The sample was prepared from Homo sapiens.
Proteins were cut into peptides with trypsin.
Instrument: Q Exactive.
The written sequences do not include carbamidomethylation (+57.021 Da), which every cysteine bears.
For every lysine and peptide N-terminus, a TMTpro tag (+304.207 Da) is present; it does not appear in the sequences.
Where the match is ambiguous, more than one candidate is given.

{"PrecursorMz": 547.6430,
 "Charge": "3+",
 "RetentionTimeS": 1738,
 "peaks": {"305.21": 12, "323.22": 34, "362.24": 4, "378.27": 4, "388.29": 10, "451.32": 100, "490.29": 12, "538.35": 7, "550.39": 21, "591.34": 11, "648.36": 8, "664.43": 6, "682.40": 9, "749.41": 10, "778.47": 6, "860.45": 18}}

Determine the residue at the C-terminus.
Lysine (K).

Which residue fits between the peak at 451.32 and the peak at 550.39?
gap=99.07; residue=valine (V); residue mass=99.07

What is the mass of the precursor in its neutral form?
1639.907 Da, calculated as (m/z − 1.00728) × 3.

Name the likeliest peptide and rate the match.
#1 GQTGTNGGNVK 0.99

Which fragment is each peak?
305.21 tag ion, 362.24 b(1), 451.32 y(1), 490.29 b(2), 550.39 y(2), 591.34 b(3), 648.36 b(4), 664.43 y(3), 749.41 b(5), 778.47 y(5)